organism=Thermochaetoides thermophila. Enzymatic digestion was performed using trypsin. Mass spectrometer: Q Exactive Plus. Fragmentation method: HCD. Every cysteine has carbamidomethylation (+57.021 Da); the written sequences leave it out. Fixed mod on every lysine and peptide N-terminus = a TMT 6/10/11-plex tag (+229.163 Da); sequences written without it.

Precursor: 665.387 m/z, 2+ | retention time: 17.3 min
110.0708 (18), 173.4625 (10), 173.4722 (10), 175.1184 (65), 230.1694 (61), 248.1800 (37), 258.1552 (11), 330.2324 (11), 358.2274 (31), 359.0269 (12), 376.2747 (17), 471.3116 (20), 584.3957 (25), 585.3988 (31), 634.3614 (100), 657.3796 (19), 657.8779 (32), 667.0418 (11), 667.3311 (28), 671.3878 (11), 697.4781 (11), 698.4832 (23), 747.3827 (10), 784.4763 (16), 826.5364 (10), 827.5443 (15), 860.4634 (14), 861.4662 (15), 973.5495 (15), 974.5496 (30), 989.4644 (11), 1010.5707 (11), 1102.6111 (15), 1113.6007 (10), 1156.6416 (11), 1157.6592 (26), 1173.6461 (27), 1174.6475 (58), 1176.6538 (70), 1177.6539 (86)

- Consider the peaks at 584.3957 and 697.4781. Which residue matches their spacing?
  The gap amounts to 113.0824; the matching residue is leucine or isoleucine (L/I) at residue mass 113.0841.

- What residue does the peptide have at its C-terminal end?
  R = arginine.

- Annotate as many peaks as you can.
  y1 at 175.12 | b1 at 358.23 | b2 at 471.31 | b3 at 584.40 | b4 at 697.48 | a1 at 330.23 | cleaved tag at 230.17

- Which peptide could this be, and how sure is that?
  * QLLIQNTDR [almost certain, 99%]

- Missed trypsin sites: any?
  Missed cleavages: none.